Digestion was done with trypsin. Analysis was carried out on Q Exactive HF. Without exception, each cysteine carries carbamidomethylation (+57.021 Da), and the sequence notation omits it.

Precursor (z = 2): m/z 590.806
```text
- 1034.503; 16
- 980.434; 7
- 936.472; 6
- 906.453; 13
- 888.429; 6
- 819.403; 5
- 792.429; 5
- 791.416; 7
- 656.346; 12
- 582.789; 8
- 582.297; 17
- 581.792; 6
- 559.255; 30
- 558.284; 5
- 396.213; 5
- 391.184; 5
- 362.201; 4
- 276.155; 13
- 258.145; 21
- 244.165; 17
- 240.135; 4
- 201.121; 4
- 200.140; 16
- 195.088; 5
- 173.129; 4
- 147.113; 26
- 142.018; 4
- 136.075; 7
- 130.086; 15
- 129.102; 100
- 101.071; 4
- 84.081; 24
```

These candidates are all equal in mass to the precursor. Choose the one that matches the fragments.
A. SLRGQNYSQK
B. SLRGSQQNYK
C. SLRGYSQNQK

A
Per candidate, the matched b and y ions number 7 for A, 3 for B and 4 for C.

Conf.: confident
What each peak is:
* 84.081 = imm. K-NH3
* 101.071 = imm. Q
* 129.102 = y1-H2O
* 130.086 = y1-NH3
* 136.075 = imm. Y
* 147.113 = y1
* 173.129 = a2
* 201.121 = b2
* 258.145 = y2-NH3
* 362.201 = y3
* 581.792 = prec-H2O 2+
* 582.297 = prec-NH3 2+
* 656.346 = b6
* 791.416 = a7
* 819.403 = b7
* 888.429 = b8-H2O
* 906.453 = b8
* 1034.503 = b9